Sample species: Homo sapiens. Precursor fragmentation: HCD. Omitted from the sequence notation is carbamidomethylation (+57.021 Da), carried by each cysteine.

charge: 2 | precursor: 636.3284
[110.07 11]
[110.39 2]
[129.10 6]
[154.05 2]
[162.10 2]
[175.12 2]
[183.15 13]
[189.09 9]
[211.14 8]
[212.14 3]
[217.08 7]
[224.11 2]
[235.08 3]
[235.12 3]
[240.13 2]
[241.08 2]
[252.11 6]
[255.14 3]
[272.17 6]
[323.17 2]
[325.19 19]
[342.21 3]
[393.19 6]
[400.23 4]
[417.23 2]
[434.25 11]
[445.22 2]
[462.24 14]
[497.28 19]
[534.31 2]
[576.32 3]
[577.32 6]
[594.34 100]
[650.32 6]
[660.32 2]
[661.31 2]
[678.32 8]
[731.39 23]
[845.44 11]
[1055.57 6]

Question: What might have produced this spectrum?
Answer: SEPLNHPPGAPR
Posterior probability: 0.99

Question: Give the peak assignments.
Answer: {"110.07": "immonium H", "175.12": "y1", "183.15": "int PL-CO", "189.09": "a2", "211.14": "int PL", "217.08": "b2", "224.11": "int NH-CO", "235.12": "int HP", "252.11": "int NH", "255.14": "y2-NH3", "272.17": "y2", "323.17": "int PPGA", "325.19": "int PLN", "400.23": "y4", "462.24": "int PLNH", "497.28": "y5", "594.34": "y6", "650.32": "a6", "678.32": "b6", "731.39": "y7", "845.44": "y8", "1055.57": "y10"}

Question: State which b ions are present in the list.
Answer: b2 and b6.

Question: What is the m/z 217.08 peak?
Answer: m/z 217.08: b2, the first 2 residues (SE), charge 1+.

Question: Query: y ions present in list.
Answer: y1, y2, y4, y5, y6, y7, y8 and y10.

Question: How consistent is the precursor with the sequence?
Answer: The error is +0.3 ppm relative to the theoretical m/z of 636.3282.